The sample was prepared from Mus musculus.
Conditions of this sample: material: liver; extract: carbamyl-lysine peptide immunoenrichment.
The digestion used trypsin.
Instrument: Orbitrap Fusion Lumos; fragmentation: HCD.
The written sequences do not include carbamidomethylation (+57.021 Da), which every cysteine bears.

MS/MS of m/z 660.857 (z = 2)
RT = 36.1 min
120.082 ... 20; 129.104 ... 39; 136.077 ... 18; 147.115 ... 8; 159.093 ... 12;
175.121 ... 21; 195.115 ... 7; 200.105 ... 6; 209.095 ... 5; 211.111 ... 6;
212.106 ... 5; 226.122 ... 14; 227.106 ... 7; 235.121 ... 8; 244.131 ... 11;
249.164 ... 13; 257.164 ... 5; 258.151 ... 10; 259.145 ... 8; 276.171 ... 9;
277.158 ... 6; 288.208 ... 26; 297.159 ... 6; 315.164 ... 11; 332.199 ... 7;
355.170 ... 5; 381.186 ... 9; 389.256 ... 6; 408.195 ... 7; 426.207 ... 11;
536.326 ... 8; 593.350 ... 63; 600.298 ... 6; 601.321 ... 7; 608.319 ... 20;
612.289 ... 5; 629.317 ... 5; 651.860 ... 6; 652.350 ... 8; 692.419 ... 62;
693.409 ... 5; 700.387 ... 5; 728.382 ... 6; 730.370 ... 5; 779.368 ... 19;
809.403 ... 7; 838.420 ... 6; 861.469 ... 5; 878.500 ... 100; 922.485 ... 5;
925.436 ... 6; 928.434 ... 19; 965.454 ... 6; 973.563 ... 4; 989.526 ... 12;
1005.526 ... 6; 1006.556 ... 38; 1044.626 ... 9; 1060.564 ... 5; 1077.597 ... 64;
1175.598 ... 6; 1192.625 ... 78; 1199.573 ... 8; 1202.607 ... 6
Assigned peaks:
175.12: y1
276.17: y2
389.26: y3
536.33: y4
593.35: y5
692.42: y6
878.50: y7
1006.56: y8
1077.60: y9
1192.63: y10
244.13: b2
629.32: b5
728.38: b6
259.15: y2-NH3
861.47: y7-NH3
989.53: y8-NH3
1060.56: y9-NH3
1175.60: y10-NH3
226.12: b2-H2O
227.11: b2-NH3
297.16: b3-H2O
426.21: b4-NH3
612.29: b5-NH3
601.32: a5
700.39: a6
651.86: prec-H2O^2
652.35: prec-NH3^2
200.11: int. AQ
120.08: imm F
159.09: imm W
Plausible peptides:
- KDAQWVGFITR [secure, 99%]
Modifications: none
Chemical formula: C61H93N17O16
Intensity explained: 65%
Species: Mus musculus